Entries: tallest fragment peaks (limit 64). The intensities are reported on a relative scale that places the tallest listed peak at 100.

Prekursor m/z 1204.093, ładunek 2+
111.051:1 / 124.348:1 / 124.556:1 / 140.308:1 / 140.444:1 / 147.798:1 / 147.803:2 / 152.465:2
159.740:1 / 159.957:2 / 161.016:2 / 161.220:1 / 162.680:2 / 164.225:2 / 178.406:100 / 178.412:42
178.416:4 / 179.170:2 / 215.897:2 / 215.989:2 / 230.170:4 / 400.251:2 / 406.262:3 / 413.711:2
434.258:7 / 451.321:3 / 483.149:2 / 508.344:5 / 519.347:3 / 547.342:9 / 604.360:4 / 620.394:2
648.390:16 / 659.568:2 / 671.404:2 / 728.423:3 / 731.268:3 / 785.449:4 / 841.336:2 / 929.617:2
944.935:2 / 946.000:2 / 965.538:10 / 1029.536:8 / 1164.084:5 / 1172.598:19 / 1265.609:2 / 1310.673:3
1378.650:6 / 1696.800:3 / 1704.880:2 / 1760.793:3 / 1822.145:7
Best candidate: (+304.21)-ELTPC(+57.02)ETENPM(+15.99)GGYGK(+304.21) (very high, 98%)
Calculated mass: 2406.1692 Da
Share of listed intensity explained: 26%
Cleavages seen: 9 of 15
From protein: RuvB-like 1 (RUVBL1, Q9Y265)
Location: 137-152
Species: Homo sapiens
Order not shown by the fragments: P4-N9, P10-M11
Labelled peaks: 406.262 [a1], 434.258 [b1], 451.321 [y1], 508.344 [y2], 519.347 [a2], 547.342 [b2], 620.394 [a3], 648.390 [b3], 671.404 [y3], 728.423 [y4], 731.268 [int PC(+57.02)ETEN], 785.449 [y5], 965.538 [y7-CH4SO], 1029.536 [y7], 1378.650 [b9]

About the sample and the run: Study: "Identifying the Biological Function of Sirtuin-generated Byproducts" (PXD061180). The sample originates from Homo sapiens. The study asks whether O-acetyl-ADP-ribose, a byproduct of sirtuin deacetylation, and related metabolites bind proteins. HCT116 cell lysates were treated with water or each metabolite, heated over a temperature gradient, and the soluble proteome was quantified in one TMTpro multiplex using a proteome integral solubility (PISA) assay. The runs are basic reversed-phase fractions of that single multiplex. Sample conditions: strain: HCT116; material: cell lysate; extract: soluble fraction after 48-58 °C heat gradient; multiplexed treatments: water control, O-acetyl-ADP-ribose, ADP-ribose, nicotinamide, NAD, AMP (1 mM each). Digested with trypsin. Setup: Orbitrap Fusion Lumos, HCD.